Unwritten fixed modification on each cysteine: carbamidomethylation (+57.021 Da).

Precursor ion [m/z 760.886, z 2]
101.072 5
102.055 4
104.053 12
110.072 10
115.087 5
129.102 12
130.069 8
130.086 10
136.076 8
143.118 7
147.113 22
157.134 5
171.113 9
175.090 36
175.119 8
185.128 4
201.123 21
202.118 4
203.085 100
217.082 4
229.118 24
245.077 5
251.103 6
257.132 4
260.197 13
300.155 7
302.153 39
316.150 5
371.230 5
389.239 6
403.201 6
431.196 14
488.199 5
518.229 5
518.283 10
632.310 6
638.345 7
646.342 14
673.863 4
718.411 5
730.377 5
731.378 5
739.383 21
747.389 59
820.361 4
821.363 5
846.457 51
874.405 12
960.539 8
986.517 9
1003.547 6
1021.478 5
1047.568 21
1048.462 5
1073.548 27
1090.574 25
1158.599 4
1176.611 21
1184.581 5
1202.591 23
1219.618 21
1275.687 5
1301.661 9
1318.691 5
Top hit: MAVESR[Deamidated]VTQEEIK
Certainty: 99%
Mods: citrullination on R6
Molecular formula: C63H109N17O24S
Protein match: Histone deacetylase complex subunit SAP18 (SAP18, O00422)
Protein positions: 1-13
Species: Homo sapiens
Precursor neutral mass: 1519.757 Da
Order taken from the database: M1-A2
Annotation: Imm-Q = 101.072 | Imm-E = 102.055 | Imm-M = 104.053 | y1-18 = 129.102 | y1-17 = 130.086 | internal AV-28 = 143.118 | y1 = 147.113 | internal AV = 171.113 | a2 = 175.090 | internal VT = 201.123 | b2 = 203.085 | internal ES = 217.082 | internal VE = 229.118 | y2 = 260.197 | internal AVE = 300.155 | b3 = 302.153 | internal VES = 316.150 | y3-18 = 371.230 | y3 = 389.239 | a4 = 403.201 | b4 = 431.196 | internal TQEE = 488.199 | b5 = 518.229 | y4 = 518.283 | y5 = 646.342 | y6 = 747.389 | y7 = 846.457 | y8-17 = 986.517 | y8 = 1003.547 | y9-17 = 1073.548 | y9 = 1090.574 | y10-17 = 1202.591 | y10 = 1219.618 | y11-17 = 1301.661 | y11 = 1318.691

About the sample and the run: Derived from Homo sapiens. Sample conditions: material: saliva; clinical group: healthy; fraction: 6. The proteins had been digested by trypsin. The peptide ions were fragmented by HCD.